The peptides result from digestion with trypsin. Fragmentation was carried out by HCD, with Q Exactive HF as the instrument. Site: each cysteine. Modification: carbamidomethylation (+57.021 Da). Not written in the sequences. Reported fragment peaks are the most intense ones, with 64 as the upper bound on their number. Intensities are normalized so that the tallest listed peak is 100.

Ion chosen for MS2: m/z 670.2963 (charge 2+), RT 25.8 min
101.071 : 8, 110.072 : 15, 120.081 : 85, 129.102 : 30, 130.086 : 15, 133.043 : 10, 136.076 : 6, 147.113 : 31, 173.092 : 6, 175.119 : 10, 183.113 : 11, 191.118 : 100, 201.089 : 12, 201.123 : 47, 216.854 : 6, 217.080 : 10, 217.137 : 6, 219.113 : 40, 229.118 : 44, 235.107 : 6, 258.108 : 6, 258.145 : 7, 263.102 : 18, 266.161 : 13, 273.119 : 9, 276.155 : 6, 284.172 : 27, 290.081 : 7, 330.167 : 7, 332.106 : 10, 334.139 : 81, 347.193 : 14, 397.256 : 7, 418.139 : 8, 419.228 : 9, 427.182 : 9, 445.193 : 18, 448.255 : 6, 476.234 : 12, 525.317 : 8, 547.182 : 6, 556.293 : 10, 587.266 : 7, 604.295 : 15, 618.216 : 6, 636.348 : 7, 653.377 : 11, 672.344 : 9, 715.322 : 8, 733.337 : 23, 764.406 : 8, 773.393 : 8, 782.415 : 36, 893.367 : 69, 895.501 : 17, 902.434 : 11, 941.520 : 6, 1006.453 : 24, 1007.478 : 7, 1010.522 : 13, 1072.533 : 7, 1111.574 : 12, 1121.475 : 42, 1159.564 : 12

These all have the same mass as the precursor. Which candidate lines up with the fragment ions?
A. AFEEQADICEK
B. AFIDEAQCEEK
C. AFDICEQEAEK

C fits best.

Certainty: very high
Interpreted peaks: 147.11 -> y1, 276.16 -> y2, 347.19 -> y3, 476.23 -> y4, 604.30 -> y5, 733.34 -> y6, 893.37 -> y7, 1006.45 -> y8, 1121.48 -> y9, 219.11 -> b2, 334.14 -> b3, 129.10 -> y1-H2O, 130.09 -> y1-NH3, 258.15 -> y2-H2O, 330.17 -> y3-NH3, 587.27 -> y5-NH3, 715.32 -> y6-H2O, 191.12 -> a2, 173.09 -> internal EA-CO, 201.09 -> internal EA, 235.11 -> internal FD-CO, 258.11 -> internal EQ, 263.10 -> internal FD, 290.08 -> internal CE, 418.14 -> internal CEQ, 547.18 -> internal CEQE, 101.07 -> immonium Q, 120.08 -> immonium F, 133.04 -> immonium C(cam)
Probably co-isolated: LDTDIEQQIHK, 2+, precursor 670.35. Ions: 229.12 -> b2, 284.17 -> y2, 397.26 -> y3, 445.19 -> b4, 525.32 -> y4, 653.38 -> y5, 782.42 -> y6, 895.50 -> y7, 1010.52 -> y8, 1111.57 -> y9